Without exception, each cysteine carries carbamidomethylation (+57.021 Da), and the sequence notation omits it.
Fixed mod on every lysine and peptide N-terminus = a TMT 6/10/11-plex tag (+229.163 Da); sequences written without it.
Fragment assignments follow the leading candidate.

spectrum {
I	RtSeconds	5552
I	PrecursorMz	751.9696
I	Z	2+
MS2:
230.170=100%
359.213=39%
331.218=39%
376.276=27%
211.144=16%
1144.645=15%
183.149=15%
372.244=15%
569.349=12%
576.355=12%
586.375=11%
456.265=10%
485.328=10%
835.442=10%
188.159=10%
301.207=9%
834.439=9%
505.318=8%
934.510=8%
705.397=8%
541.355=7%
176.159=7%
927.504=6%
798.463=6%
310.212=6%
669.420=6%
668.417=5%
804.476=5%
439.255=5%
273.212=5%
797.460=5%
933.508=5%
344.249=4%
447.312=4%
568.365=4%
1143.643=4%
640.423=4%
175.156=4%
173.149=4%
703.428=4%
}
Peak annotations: [(376.276, "y1 +K"), (447.312, "y2 +A"), (703.428, "y5 +GAQ"), (804.476, "y6 +T"), (301.207, "b1 +A"), (372.244, "b2 +A"), (485.328, "b3 +L"), (586.375, "b4 +T"), (568.365, "b4-H2O"), (273.212, "a1"), (344.249, "a2"), (230.170, "tag ion")]
Sequence: AALTITGAQAK (confident)
Elemental formula: C61[13C]8H121N15[15N]2O19
Calculated mass: 1501.9234 Da
Error: +0.8 ppm
Bond coverage: 8 of 10
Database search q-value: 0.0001
Stretches of unproven order: G7-Q9
Likely co-fragmented peptide: EPLVEEAEK, charge 2, m/z 751.43; its peaks: b2 456.265, y2 505.318, b3 569.349, y3 576.355, b4 668.417, y4 705.397, b5 797.460, y5 834.439, y6 933.508, y8 1143.643

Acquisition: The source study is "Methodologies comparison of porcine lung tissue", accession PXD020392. Sample: Sus scrofa domesticus. Sample details: material: lung tissue; tmt mix: control and hydrogen sulfide inhalation lung samples; fraction: fraction 4. For digestion, trypsin was used. The fragmentation method was HCD, and the measurements were made on Orbitrap Fusion Lumos.